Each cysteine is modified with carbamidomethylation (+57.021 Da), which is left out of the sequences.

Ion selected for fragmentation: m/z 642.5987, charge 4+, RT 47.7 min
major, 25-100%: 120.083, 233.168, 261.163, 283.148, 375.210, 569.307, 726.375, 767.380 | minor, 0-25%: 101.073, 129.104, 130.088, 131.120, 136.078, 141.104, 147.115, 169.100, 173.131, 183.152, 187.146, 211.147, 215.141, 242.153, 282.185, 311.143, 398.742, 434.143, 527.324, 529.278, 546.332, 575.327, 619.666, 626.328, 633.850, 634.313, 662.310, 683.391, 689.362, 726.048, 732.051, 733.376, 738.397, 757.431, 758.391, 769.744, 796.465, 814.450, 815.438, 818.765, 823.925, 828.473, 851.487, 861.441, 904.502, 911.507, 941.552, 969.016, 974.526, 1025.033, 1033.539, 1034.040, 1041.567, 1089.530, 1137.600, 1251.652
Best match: IFIQEESEKLVNPEDIHSQAIK [99%]
Theoretical neutral mass: 2566.3279 Da
Error: +14.7 ppm
Explained intensity: 50%
Backbone bonds with an ion: 13 of 21
Measured neutral mass: 2566.366 Da
Order not shown by the fragments: S7-V11, P13-E14, S18-I21
Matched peaks:
immonium Q: 101.073
immonium F: 120.083
y1-H2O: 129.104
y1-NH3: 130.088
y1: 147.115
a2: 233.168
internal IQ: 242.153
b2: 261.163
y7++: 398.742
y5: 546.332
y10++: 569.307
y11++: 626.328
y6: 683.391
y18+++: 689.362
y19+++: 732.051
y20+++: 769.744
y21+++: 818.765
y16++: 904.502
y8: 911.507
y17++: 969.016
y18-NH3++: 1025.033
y18++: 1033.539
y18++ isotope: 1034.040
y10: 1137.600
y11: 1251.652

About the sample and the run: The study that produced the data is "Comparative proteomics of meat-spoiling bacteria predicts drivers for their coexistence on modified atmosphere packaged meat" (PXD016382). Recorded for this sample: material: bacterial cells; medium: meat simulation medium; time: exponential growth phase. Peptides were produced with trypsin as the protease. The spectra come from Q Exactive HF-X, and fragmentation was by HCD.